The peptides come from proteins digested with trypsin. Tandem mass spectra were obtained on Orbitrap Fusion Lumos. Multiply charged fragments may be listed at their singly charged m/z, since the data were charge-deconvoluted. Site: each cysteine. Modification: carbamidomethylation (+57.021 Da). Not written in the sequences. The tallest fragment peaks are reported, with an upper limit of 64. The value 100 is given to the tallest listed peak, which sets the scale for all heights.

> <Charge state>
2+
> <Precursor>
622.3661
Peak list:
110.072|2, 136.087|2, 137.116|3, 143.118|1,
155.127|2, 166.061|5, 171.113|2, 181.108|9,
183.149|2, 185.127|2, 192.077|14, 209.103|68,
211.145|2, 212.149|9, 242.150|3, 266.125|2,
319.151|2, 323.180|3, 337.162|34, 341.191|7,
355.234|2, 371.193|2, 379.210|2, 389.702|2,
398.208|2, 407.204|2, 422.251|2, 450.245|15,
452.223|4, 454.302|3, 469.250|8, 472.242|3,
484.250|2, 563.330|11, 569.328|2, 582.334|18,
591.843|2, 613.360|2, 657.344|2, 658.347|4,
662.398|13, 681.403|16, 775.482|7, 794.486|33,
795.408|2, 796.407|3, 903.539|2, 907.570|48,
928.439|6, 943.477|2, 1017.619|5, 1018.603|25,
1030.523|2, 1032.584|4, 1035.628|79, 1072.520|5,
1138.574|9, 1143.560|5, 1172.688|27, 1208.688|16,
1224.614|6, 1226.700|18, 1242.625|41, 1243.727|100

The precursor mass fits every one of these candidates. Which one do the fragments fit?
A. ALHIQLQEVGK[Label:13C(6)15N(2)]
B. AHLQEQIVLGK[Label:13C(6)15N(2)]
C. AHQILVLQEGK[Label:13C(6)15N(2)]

C
b and y ions matched in the spectrum: 7 for A, 8 for B and 18 for C.

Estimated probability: 99%
Fragment matches: 110.072 (imm H); 137.116 (y1-H2O); 155.127 (y1); 181.108 (a2); 209.103 (b2); 212.149 (y2); 242.150 (QI internal); 266.125 (HQ internal); 319.151 (b3-H2O); 323.180 (y3-H2O); 337.162 (b3); 341.191 (y3); 355.234 (QIL internal); 371.193 (LQE internal); 379.210 (HQI internal); 422.251 (a4); 450.245 (b4); 452.223 (y4-NH3); 454.302 (QILV internal); 469.250 (y4); 563.330 (b5); 582.334 (y5); 613.360 (precursor-H2O(2+)); 662.398 (b6); 681.403 (y6); 775.482 (b7); 794.486 (y7); 903.539 (b8); 907.570 (y8); 1017.619 (y9-H2O); 1018.603 (y9-NH3); 1032.584 (b9); 1035.628 (y9); 1172.688 (y10); 1243.727 (precursor)